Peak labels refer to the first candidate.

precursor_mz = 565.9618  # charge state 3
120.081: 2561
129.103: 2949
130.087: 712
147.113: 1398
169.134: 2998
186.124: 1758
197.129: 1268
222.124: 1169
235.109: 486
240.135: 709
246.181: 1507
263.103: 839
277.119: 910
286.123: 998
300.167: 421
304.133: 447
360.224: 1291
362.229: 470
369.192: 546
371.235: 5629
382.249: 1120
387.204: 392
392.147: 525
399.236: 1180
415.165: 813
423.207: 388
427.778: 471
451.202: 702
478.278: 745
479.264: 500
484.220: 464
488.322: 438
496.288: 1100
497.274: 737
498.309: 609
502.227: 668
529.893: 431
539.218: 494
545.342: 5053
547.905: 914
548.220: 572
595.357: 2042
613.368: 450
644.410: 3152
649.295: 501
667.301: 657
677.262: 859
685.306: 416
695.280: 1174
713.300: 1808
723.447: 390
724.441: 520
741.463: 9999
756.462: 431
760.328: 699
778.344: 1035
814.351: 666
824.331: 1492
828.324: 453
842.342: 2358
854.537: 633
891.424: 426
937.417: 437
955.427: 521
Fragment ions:
147.113 y(1) +K
246.181 y(2) +V
304.133 b(2) +(fo)-M(ox)K
451.202 b(3) +F
713.300 b(5) +DF
828.324 b(6) +D
129.103 y(1)-H2O
130.087 y(1)-NH3
240.135 b(2)-CH4SO
286.123 b(2)-H2O
387.204 b(3)-CH4SO
502.227 b(4)-CH4SO
548.220 b(4)-H2O
649.295 b(5)-CH4SO
695.280 b(5)-H2O
423.207 a(3)
685.306 a(5)
120.081 Imm-F
Rank 1: (fo)-M(ox)KFDFDLILPWVK
Assignment confidence: 90%
Chemical formula: C83H122N16O20S
Theoretical neutral mass: 1694.8742 Da
Mass error: -6.3 ppm
Bonds covered: 6 of 12
Neutral mass: 1694.864 Da
Order not fixed by the main ion series: M1-K2, D4-F5, L7-W11

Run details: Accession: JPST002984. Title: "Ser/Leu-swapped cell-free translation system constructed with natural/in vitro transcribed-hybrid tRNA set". Experimental condition: organism: none (cell-free translation system, Escherichia coli components); material: cell-free translation products (peptides). The protease here was trypsin. Precursors were fragmented using HCD; instrument: Q Exactive.